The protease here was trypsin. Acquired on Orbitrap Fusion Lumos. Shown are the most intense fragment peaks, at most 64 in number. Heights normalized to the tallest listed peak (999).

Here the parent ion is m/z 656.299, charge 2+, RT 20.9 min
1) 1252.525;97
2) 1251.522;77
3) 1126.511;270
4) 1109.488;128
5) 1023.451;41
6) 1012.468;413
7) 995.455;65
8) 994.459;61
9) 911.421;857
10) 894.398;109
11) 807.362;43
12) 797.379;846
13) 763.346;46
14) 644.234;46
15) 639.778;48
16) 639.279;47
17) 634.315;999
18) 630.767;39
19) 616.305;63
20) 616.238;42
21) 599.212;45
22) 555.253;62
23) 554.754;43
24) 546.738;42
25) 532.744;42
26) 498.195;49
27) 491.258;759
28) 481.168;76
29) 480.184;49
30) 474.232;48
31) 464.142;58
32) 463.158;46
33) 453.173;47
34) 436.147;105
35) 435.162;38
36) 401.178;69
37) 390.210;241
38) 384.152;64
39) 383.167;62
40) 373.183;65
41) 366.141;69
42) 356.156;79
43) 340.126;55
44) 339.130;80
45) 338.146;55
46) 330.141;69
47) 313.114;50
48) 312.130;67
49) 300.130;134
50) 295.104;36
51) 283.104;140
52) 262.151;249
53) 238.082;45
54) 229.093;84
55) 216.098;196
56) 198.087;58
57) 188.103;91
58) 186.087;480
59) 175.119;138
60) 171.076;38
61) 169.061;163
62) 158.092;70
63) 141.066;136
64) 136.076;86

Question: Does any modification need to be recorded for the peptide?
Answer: Reportable modification: yes; methylation on E7.

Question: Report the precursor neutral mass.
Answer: Computed: 1310.583 Da. Method: (m/z − 1.00728) × 2.

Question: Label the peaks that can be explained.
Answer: Imm-Y (136.076), a2 (158.092), b2-17 (169.061), y1 (175.119), b2 (186.087), int. NT-28 (188.103), int. NT-18 (198.087), int. NT (216.098), int. NN (229.093), y2 (262.151), b3-17 (283.104), b3 (300.130), int. NNT-18 (312.130), int. NNT (330.141), y3-17 (373.183), b4-18 (383.167), b4-17 (384.152), y3 (390.210), b4 (401.178), y4-17 (474.232), y4 (491.258), b5-17 (498.195), y9-18^2 (554.754), y5-18 (616.305), y5 (634.315), y6 (797.379), y7-17 (894.398), y7 (911.421), y8-18 (994.459), y8-18 isotope (995.455), y8 (1012.468), y9-17 (1109.488), y9 (1126.511)

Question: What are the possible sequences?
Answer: ANNTNYE(+14.02)TQSR - good

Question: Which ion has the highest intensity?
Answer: Ion: y5. m/z: 634.315. Corresponds to the last 5 residues (ETQSR), charge 1+.

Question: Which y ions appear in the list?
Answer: y1, y2, y3, y4, y5, y6, y7, y8 and y9.

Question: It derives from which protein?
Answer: DNA-binding protein (CUC04_01980, A0A2G9IEU9), residues 215 to 225; the same sequence is also encoded elsewhere (other genes: 13).